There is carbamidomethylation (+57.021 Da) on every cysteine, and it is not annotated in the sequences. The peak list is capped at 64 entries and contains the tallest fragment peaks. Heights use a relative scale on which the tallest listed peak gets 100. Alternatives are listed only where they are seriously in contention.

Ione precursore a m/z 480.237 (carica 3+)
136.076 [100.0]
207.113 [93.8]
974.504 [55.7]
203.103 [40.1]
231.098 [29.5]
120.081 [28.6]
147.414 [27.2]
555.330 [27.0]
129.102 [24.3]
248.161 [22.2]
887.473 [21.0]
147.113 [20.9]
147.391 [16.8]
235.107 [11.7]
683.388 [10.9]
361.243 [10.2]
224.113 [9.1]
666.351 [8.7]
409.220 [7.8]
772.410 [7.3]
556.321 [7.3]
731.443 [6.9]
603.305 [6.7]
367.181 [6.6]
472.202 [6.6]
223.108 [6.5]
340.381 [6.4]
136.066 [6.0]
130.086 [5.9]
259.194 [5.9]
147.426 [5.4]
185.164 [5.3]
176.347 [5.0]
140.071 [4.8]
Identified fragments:
147.113 → y(1)
248.161 → y(2)
361.243 → y(3)
555.330 → y(5)
683.388 → y(6)
887.473 → y(8)
974.504 → y(9)
235.107 → b(2)
129.102 → y(1)-H2O
130.086 → y(1)-NH3
666.351 → y(6)-NH3
207.113 → a(2)
203.103 → int(TE-CO)
231.098 → int(TE)
409.220 → int(GHLT)
120.081 → F immonium
136.076 → Y immonium
Best candidate: AYTESGFQGHLTK
Probability correct: 0.99
Chemical formula: C64H95N17O21 | Explained intensity: 79% | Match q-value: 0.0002 | From protein: Uncharacterized protein LOC113500571 isoform X1 (LOC113500571, A0A7E5W989) | Protein positions: 2702-2714 | Organism: Trichoplusia ni | Measured neutral mass: 1437.689 Da

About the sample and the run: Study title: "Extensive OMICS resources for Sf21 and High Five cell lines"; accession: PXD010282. The study covers Spodoptera frugiperda and Trichoplusia ni. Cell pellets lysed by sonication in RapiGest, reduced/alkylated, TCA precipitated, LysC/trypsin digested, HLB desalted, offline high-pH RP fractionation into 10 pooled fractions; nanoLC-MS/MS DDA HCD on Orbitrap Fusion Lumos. The sample: strain: High Five; material: cells; extract: tryptic peptides, high pH reversed-phase prefractionated; method: MaxQuant Andromeda peak list, HCD FTMS. Proteins were digested with trypsin. The peak lists were processed by MaxQuant, which moves fragments of known charge to their 1+ m/z.